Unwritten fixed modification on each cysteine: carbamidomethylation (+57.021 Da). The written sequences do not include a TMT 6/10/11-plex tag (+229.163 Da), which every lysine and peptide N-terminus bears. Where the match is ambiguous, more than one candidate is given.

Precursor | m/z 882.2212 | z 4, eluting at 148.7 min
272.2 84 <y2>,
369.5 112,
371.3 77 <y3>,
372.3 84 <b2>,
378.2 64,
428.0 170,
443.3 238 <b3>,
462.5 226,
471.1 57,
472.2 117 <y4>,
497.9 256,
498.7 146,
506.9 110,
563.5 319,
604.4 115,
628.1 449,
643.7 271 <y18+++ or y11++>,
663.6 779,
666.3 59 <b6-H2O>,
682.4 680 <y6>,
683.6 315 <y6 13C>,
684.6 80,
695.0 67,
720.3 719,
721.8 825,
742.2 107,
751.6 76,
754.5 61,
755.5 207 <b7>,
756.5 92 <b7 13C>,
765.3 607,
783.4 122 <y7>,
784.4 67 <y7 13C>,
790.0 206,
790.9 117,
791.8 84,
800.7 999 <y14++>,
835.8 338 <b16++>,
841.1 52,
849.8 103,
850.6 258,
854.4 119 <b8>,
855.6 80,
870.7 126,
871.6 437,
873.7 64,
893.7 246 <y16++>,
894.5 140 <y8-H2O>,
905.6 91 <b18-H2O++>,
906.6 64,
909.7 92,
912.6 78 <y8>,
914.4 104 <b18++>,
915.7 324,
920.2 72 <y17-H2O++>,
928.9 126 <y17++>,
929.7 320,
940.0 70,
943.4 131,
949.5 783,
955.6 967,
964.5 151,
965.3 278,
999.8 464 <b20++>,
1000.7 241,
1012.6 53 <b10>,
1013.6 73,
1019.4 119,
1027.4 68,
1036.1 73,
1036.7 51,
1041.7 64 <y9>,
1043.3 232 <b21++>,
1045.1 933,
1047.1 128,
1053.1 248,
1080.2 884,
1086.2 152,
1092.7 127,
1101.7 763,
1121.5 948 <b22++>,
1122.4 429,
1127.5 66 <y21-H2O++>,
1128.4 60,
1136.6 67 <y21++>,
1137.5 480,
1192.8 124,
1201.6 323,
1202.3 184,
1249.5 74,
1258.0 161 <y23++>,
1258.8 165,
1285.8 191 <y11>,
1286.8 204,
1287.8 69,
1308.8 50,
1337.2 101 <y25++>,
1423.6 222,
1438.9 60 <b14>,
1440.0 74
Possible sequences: {"AAAPGSAVSALEAICAASVASRPFEETPLTVPR": "high, 99%"}
Modifications: only the fixed ones; Chemical formula: C151[13C]4H254N41[15N]O49S; Calculated monoisotopic mass: 3524.8500 Da; Share of listed intensity explained: 30%; Cleavages seen: 21 of 32; Taxon: Paratrimastix pyriformis; Observed mass: 3524.856 Da; Residues the ladder does not order: A1-A2, P4-A7, S9-A10, L11-E12, A13-I14, C15-A16, P23-F24, P28-L29, P32-R33

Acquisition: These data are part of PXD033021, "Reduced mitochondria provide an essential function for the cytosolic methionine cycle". Sample origin: Paratrimastix pyriformis. Enzyme used for proteolysis: trypsin. Setup: Orbitrap Fusion, CID. MS2 resolution: low (0.5 m/z tolerance).